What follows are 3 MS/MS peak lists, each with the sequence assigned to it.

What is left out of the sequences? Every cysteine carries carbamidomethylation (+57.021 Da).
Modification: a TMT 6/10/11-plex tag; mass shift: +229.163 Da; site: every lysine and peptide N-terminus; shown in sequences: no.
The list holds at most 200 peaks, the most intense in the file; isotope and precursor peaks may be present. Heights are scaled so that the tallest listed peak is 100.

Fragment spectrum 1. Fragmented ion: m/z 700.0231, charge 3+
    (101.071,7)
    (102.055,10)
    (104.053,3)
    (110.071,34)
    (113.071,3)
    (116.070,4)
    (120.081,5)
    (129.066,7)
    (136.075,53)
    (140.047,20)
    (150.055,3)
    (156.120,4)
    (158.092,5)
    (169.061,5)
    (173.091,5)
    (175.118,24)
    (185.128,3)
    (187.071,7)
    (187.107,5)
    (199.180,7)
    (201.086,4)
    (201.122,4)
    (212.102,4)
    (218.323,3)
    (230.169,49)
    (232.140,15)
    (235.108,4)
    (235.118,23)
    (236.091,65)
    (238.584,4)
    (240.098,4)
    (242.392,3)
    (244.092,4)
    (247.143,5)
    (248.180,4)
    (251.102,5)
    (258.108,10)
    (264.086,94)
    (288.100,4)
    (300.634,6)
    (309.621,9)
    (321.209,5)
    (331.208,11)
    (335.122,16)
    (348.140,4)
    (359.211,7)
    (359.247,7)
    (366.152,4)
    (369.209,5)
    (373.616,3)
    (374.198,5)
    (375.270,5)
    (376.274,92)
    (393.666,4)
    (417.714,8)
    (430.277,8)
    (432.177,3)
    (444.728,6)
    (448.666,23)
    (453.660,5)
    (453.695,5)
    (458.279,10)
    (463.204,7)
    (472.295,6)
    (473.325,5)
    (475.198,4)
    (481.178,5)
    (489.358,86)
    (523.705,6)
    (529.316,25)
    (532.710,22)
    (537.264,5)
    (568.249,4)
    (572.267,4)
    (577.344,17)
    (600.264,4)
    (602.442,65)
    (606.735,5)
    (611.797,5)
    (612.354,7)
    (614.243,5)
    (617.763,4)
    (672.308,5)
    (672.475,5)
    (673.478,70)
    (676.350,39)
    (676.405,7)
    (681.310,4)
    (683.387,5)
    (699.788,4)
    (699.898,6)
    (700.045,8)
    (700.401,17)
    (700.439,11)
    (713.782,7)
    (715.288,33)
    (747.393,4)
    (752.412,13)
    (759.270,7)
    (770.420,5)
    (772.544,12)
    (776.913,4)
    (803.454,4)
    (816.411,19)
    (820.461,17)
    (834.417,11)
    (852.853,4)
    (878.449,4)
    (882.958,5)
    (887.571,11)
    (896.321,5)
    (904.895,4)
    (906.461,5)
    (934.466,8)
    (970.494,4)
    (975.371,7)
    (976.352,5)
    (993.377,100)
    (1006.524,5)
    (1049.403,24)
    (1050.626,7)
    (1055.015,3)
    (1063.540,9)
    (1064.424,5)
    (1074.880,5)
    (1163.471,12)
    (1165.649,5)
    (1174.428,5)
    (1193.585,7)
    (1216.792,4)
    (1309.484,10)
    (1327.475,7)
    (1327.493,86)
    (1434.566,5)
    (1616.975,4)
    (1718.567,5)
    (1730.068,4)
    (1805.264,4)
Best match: EVAM(ox)ASAEGADGSVFVVGR with an M+1 precursor, 90%
Calculated mass: 2096.0411 Da | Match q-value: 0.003 | Source protein: SCP domain-containing protein (NEMVEDRAFT_v1g196778, A7RGC8)
Fragment ions: 102.055 = immonium E; 104.053 = immonium M; 120.081 = immonium F; 158.092 = y1-NH3; 175.118 = y1; 230.169 = tag ion; 232.140 = y2; 331.208 = y3; 359.211 = b1; 430.277 = y4; 458.279 = b2; 529.316 = b3; 577.344 = y5; 612.354 = b4-CH4SO; 676.350 = b4; 676.405 = y6; 683.387 = b5-CH4SO; 747.393 = b5; 770.420 = b6-CH4SO; 816.411 = b6-H2O; 820.461 = y8; 834.417 = b6; 970.494 = b8-CH4SO; 1006.524 = y10; 1063.540 = y11

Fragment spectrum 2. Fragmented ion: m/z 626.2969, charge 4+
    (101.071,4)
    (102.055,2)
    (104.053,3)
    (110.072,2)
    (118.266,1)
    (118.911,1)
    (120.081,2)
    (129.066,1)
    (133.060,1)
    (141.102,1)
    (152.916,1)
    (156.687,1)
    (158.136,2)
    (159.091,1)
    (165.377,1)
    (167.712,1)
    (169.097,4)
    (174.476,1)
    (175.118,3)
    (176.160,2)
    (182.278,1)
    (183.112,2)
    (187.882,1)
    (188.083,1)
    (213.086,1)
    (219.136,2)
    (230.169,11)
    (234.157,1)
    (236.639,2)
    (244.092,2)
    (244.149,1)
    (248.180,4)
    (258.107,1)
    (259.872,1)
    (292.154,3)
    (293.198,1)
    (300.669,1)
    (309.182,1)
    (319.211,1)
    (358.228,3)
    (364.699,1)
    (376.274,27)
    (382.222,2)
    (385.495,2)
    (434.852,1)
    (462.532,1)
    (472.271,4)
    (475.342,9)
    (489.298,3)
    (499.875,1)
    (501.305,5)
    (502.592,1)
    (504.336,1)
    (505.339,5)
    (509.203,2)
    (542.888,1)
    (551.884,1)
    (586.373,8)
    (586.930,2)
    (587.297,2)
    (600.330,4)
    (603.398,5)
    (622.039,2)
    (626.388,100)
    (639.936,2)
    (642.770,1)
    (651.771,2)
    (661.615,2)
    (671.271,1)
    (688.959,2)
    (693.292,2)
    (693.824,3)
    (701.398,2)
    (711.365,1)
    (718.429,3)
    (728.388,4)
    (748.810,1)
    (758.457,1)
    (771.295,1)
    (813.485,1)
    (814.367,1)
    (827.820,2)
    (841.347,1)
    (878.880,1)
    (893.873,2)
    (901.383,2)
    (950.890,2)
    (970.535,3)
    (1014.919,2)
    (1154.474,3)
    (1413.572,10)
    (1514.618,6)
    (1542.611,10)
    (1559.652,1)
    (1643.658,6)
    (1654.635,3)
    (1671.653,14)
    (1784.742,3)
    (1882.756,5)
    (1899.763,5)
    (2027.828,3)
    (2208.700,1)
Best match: QNQQMQEMQEELDQVK, carrying a calcium ion in place of two protons (+37.947 Da) at an undetermined site, 90%
Source protein: Myosin motor domain-containing protein (NEMVEDRAFT_v1g60683, A7RUF8)
Fragment ions: 101.071 = immonium Q; 102.055 = immonium E; 104.053 = immonium M; 230.169 = tag ion; 244.092 = DQ internal; 258.107 = QE internal; 358.228 = b1; 376.274 = y1; 472.271 = b2; 475.342 = y2; 586.373 = y3-NH3; 600.330 = b3; 603.398 = y3; 622.039 = parent-NH3 4+; 701.398 = y4-NH3; 711.365 = b4-NH3; 718.429 = y4; 728.388 = b4; 878.880 = y12-H2O 2+; 1154.474 = b7; 1413.572 = b9; 1514.618 = a10; 1542.611 = b10; 1643.658 = a11; 1654.635 = b11-NH3; 1671.653 = b11; 1784.742 = b12; 1882.756 = b13-NH3; 1899.763 = b13; 2027.828 = b14

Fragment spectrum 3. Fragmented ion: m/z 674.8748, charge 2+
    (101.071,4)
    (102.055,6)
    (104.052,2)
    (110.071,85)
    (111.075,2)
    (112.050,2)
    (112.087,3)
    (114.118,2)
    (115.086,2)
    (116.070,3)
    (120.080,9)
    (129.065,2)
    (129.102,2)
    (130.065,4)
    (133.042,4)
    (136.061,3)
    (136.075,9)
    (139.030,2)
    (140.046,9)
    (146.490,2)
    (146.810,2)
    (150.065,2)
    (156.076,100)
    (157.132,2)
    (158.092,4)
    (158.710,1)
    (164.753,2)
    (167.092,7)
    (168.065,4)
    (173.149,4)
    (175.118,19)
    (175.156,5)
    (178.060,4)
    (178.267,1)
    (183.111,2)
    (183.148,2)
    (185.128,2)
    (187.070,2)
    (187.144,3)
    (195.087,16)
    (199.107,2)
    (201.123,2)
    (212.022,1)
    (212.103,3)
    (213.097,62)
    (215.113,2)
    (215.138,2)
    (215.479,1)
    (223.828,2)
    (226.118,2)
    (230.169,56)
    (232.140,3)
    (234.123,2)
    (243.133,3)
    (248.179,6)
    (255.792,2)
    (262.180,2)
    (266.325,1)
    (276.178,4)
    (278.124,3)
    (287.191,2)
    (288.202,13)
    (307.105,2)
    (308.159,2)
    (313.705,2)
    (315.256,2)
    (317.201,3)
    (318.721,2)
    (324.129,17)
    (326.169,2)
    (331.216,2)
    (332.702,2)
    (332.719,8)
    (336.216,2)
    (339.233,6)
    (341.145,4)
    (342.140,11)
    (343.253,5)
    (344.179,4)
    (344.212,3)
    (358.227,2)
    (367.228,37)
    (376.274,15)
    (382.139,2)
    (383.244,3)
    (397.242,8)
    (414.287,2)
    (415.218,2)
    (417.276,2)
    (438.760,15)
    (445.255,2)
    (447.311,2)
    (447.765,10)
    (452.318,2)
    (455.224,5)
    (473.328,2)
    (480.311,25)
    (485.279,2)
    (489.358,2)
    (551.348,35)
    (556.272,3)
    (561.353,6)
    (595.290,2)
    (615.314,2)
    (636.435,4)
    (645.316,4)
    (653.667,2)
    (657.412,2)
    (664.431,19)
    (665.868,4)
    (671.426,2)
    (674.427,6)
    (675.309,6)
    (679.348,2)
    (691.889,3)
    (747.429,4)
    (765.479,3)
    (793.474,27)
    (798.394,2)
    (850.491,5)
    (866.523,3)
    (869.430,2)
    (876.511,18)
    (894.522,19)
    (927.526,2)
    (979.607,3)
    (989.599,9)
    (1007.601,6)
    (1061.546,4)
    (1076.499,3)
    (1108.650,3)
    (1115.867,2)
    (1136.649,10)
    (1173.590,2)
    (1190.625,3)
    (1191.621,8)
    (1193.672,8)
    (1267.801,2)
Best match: HIALETLEGH, 99%
Calculated mass: 1347.7350 Da | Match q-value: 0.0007 | Source protein: Band 7 domain-containing protein (NEMVEDRAFT_v1g160746, A7RMZ4)
Fragment ions: 102.055 = immonium E; 110.071 = immonium H; 111.075 = immonium H isotope; 156.076 = y1; 157.132 = IA-CO internal; 185.128 = IA internal; 187.070 = EG internal; 187.144 = TL-CO internal; 195.087 = y2-H2O; 213.097 = y2; 215.138 = TL internal; 230.169 = tag ion; 243.133 = LE internal; 324.129 = y3-H2O; 326.169 = LET-H2O internal; 339.233 = a1; 342.140 = y3; 344.179 = LET internal; 367.228 = b1; 397.242 = b5 2+; 415.218 = ALET internal; 438.760 = b6-H2O 2+; 447.765 = b6 2+; 452.318 = a2; 455.224 = y4; 480.311 = b2; 551.348 = b3; 556.272 = y5; 636.435 = a4; 664.431 = b4; 665.868 = parent-H2O 2+; 765.479 = a5; 793.474 = b5; 798.394 = y7; 866.523 = a6; 869.430 = y8; 876.511 = b6-H2O; 894.522 = b6; 979.607 = a7; 989.599 = b7-H2O; 1007.601 = b7; 1108.650 = a8; 1136.649 = b8; 1193.672 = b9

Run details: The sample derives from Nematostella vectensis. Digestion enzyme: trypsin. Instrument | Q Exactive.